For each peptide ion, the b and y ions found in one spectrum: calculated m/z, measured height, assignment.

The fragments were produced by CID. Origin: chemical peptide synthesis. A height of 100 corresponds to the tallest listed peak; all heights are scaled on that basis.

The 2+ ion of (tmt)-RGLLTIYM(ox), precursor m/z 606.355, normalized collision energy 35
```text
329.117 (22) "y2"
386.271 (17) "b1"
442.201 (50) "y3"
523.832 (100) "b7++"
669.461 (11) "b4"
770.509 (11) "b5"
883.593 (44) "b6"
1046.656 (17) "b7"
```

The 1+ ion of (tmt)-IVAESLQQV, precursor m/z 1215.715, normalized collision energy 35
```text
343.254 (3) "b1"
442.323 (14) "b2"
513.360 (16) "b3"
642.402 (44) "b4"
729.434 (46) "b5"
774.399 (1) "y7"
842.518 (43) "b6"
873.468 (2) "y8"
970.577 (100) "b7"
1098.636 (96) "b8"
```

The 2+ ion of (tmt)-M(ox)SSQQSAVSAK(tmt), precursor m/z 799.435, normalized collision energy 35
```text
352.729 (8) "y5++"
376.276 (48) "y1"
377.206 (17) "b1"
396.245 (2) "y6++"
447.313 (37) "y2"
460.274 (4) "y7++"
464.238 (15) "b2"
524.303 (13) "y8++"
534.345 (100) "y3"
551.270 (12) "b3"
567.819 (2) "y9++"
633.413 (29) "y4"
679.328 (46) "b4"
704.450 (44) "y5"
807.387 (12) "b5"
894.419 (25) "b6"
919.541 (21) "y7"
965.456 (27) "b7"
1047.600 (17) "y8"
1064.524 (52) "b8"
1134.632 (25) "y9"
1151.556 (17) "b9"
1221.664 (42) "y10"
1222.594 (33) "b10"
```

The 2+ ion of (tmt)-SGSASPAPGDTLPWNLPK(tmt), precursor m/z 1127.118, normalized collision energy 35
```text
374.224 (2) "b2"
376.276 (9) "y1"
461.256 (9) "b3"
473.328 (78) "y2"
532.293 (17) "b4"
586.413 (13) "y3"
619.325 (41) "b5"
700.456 (13) "y4"
716.378 (2) "b6"
733.914 (11) "y11++"
769.432 (4) "y12++"
787.415 (45) "b7"
817.959 (3) "y13++"
861.475 (2) "y14++"
884.468 (3) "b8"
886.535 (5) "y5"
896.993 (1) "y15++"
940.509 (1) "y16++"
941.489 (5) "b9"
969.020 (2) "y17++"
983.588 (100) "y6"
1056.516 (71) "b10"
1096.672 (13) "y7"
1157.564 (12) "b11"
1197.719 (49) "y8"
1270.648 (69) "b12"
1312.746 (4) "y9"
1367.700 (2) "b13"
1369.768 (2) "y10"
1466.820 (44) "y11"
1537.858 (7) "y12"
1553.780 (10) "b14"
1634.910 (38) "y13"
1667.823 (19) "b15"
1721.942 (10) "y14"
1780.907 (55) "b16"
1792.979 (2) "y15"
1877.959 (2) "b17"
1880.011 (1) "y16"
1937.033 (3) "y17"
```

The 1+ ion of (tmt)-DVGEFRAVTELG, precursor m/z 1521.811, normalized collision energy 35
```text
630.330 (3) "b4"
777.398 (2) "b5"
892.489 (20) "y8"
933.499 (3) "b6"
1078.553 (2) "y10"
1103.605 (1) "b8"
1177.621 (100) "y11"
1204.652 (1) "b9"
1333.695 (11) "b10"
1446.779 (4) "b11"
```

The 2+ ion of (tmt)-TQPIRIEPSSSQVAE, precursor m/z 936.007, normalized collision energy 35
```text
331.218 (2) "b1"
459.276 (7) "b2"
534.324 (5) "b7++"
669.413 (6) "b4"
713.399 (7) "b11++"
777.428 (100) "b12++"
804.373 (22) "y8"
825.514 (7) "b5"
826.962 (89) "b13++"
862.481 (79) "b14++"
1067.641 (38) "b7"
1202.601 (4) "y11"
1251.726 (2) "b9"
1338.758 (2) "b10"
1412.738 (13) "y13"
1425.790 (3) "b11"
1540.797 (1) "y14"
1553.849 (4) "b12"
```

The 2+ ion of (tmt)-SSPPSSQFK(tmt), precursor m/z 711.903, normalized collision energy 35
```text
317.202 (21) "b1"
376.276 (33) "y1"
404.234 (38) "b2"
413.237 (2) "y5++"
461.763 (9) "y6++"
501.287 (3) "b3"
510.290 (37) "y7++"
523.344 (17) "y2"
553.806 (2) "y8++"
651.403 (9) "y3"
685.372 (7) "b5"
738.435 (16) "y4"
772.404 (4) "b6"
825.467 (5) "y5"
900.462 (9) "b7"
922.520 (23) "y6"
1019.572 (100) "y7"
1047.531 (17) "b8"
1106.604 (27) "y8"
```

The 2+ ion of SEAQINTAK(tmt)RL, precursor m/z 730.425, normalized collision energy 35
```text
217.082 (2) "b2"
288.203 (5) "y2"
416.178 (8) "b4"
466.298 (5) "y6++"
522.840 (8) "y7++"
529.262 (5) "b5"
586.869 (12) "y8++"
622.388 (100) "y9++"
643.305 (12) "b6"
645.461 (8) "y3"
664.878 (40) "b10++"
686.909 (12) "y10++"
817.546 (8) "y5"
931.589 (25) "y6"
1044.673 (12) "y7"
1172.731 (8) "y8"
```

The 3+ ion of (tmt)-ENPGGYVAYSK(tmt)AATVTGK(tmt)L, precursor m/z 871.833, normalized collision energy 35
```text
359.213 (15) "b1"
473.256 (27) "b2"
489.360 (6) "y2"
546.381 (16) "y3"
570.308 (4) "b3"
627.330 (14) "b4"
647.429 (38) "y4"
673.942 (13) "y9++"
684.351 (16) "b5"
717.458 (23) "y10++"
746.497 (25) "y5"
798.990 (28) "y11++"
812.940 (31) "b11++"
834.508 (60) "y12++"
847.545 (48) "y6"
848.459 (59) "b12++"
883.978 (36) "b13++"
918.582 (28) "y7"
934.501 (33) "b14++"
946.483 (14) "b7"
965.574 (8) "y14++"
984.036 (27) "b15++"
989.619 (27) "y8"
994.085 (15) "y15++"
1017.520 (17) "b8"
1022.596 (8) "y16++"
1034.559 (19) "b16++"
1063.070 (6) "b17++"
1071.122 (100) "y17++"
1128.144 (42) "y18++"
1180.584 (9) "b9"
1267.616 (6) "b10"
1346.877 (3) "y9"
1433.909 (5) "y10"
1596.973 (3) "y11"
1668.010 (2) "y12"
1766.948 (1) "b13"
1987.163 (1) "y15"
```

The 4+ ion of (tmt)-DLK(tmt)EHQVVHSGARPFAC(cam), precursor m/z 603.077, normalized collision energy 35
```text
179.048 (3) "y1"
250.086 (1) "y2"
325.658 (2) "y5++"
345.197 (13) "b1"
361.176 (6) "y6++"
367.847 (2) "y10+++"
403.905 (73) "b6+++"
408.273 (5) "b3++"
433.203 (2) "y8++"
436.927 (44) "b7+++"
458.281 (5) "b2"
469.950 (23) "b8+++"
472.794 (20) "b4++"
494.207 (5) "y4"
501.732 (20) "y9++"
515.636 (24) "b9+++"
532.256 (5) "y14+++"
541.324 (50) "b5++"
544.647 (11) "b10+++"
551.267 (11) "y10++"
563.654 (7) "b11+++"
587.333 (42) "b12+++"
605.353 (16) "b6++"
639.367 (10) "b13+++"
650.308 (3) "y5"
651.342 (4) "y15+++"
654.887 (38) "b7++"
664.830 (2) "y12++"
671.718 (2) "b14+++"
689.037 (12) "y16+++"
704.422 (100) "b8++"
721.345 (20) "y6"
733.359 (8) "y13++"
744.420 (31) "b16+++"
772.951 (4) "b9++"
778.366 (25) "y7"
797.881 (1) "y14++"
815.539 (6) "b3"
816.467 (2) "b10++"
865.398 (49) "y8"
944.582 (2) "b4"
1002.457 (24) "y9"
1101.526 (5) "y10"
```